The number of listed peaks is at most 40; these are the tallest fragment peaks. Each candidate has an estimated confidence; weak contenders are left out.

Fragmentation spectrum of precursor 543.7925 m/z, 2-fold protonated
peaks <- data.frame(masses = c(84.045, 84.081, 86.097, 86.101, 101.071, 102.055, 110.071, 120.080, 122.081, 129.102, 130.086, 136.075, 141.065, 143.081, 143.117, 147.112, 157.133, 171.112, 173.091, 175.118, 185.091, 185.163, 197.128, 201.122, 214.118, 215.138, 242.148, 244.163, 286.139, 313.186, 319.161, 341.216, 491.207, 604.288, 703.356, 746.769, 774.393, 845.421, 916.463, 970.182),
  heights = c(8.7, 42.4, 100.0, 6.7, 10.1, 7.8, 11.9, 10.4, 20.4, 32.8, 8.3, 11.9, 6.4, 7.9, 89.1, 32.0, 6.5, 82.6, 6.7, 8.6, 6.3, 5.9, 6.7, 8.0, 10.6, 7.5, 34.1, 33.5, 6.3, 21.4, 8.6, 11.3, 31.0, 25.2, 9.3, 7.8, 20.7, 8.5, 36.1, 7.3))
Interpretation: AVAAAVGMP(ox)GAR (likely); alternatively AVAAAVGM(ox)PGAR (long shot)
Measured neutral mass: 1085.570 Da
Peak labels under the best match: 143.081 [internal AA]; 143.117 [a2+]; 171.112 [b2+]; 175.118 [y1+]; 214.118 [internal AAA]; 242.148 [b3+]; 313.186 [b4+]; 604.288 [y6+]; 703.356 [y7+]; 774.393 [y8+]; 845.421 [y9+]; 916.463 [y10+]

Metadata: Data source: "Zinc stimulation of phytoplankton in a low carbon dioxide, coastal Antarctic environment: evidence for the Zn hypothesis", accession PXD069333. Digestion of the proteins employed trypsin. Instrument = Orbitrap Fusion.